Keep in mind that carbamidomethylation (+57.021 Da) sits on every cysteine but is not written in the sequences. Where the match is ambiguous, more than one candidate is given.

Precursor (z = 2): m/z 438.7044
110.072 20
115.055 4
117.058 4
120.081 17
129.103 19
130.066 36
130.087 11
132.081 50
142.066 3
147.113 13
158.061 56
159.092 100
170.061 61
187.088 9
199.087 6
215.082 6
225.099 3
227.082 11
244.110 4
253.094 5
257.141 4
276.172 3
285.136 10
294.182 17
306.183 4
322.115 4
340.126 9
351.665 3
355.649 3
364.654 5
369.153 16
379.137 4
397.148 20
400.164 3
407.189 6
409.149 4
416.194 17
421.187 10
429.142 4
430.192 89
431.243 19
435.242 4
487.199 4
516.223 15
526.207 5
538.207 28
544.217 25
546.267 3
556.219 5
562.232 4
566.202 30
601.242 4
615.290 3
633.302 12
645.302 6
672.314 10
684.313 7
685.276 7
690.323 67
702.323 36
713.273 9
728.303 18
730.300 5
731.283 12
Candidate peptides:
  WGSDHFK: 99%
Modified residues: none
Error: +1.9 ppm
Residues the ladder does not order: none
Peak assignments:
147.113  y1
294.182  y2
431.243  y3
546.267  y4
633.302  y5
690.323  y6
244.110  b2
730.300  b6
129.103  y1-H2O
130.087  y1-NH3
276.172  y2-H2O
615.290  y5-H2O
672.314  y6-H2O
430.192  parent-NH3 2+
322.115  internal-SDH-H2O
340.126  internal-SDH
397.148  internal-GSDH
400.164  internal-DHF
487.199  internal-SDHF
110.072  immonium H
120.081  immonium F
159.092  immonium W

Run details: Sample source (organism): Homo sapiens. Peptide fragmentation: HCD.